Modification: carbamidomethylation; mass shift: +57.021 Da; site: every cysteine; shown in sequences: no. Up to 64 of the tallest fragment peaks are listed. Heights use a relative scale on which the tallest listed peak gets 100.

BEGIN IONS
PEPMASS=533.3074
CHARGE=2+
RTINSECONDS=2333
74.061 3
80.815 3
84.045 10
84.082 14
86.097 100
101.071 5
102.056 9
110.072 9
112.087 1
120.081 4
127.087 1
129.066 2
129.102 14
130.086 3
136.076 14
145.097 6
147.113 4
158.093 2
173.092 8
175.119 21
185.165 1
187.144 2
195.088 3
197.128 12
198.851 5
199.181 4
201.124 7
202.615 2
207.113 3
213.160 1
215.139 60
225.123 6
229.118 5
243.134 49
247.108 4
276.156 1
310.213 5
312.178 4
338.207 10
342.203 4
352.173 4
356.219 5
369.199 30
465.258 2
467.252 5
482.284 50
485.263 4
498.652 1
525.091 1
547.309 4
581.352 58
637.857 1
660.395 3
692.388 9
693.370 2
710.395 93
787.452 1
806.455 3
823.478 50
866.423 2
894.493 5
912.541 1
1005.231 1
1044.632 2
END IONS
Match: ELIEVIGHR
Certainty: very strong, 99%
Modified residues: none
Precursor mass error: +2.3 ppm
From protein: Annexin (G4VI63)
Residues: 205-213
Protein's organism: Schistosoma mansoni
Precursor neutral mass: 1064.600 Da
Stretches of unproven order: E1-L2
Peak labels: {"y1": 175.119, "y2": 312.178, "y3": 369.199, "y4": 482.284, "y5": 581.352, "y6": 710.395, "y7": 823.478, "b2": 243.134, "b3": 356.219, "b4": 485.263, "y1-NH3": 158.093, "y3-NH3": 352.173, "y4-NH3": 465.258, "y6-H2O": 692.388, "y6-NH3": 693.370, "y7-NH3": 806.455, "b2-H2O": 225.123, "b3-H2O": 338.207, "b4-H2O": 467.252, "a1": 102.056, "a2": 215.139, "int(VI-CO)": 185.165, "int(GH)": 195.088, "int(EV-CO)": 201.124, "int(VI)": 213.160, "int(EV)": 229.118, "int(IEV)": 342.203, "E-H2O immonium": 84.045, "L/I immonium": 86.097, "H immonium": 110.072, "R-NH3 immonium": 112.087}

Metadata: organism=Schistosoma mansoni. Recorded for this sample: material: esophageal fragment; time: adult, 45 days after mouse infection. Proteins were proteolysed with trypsin.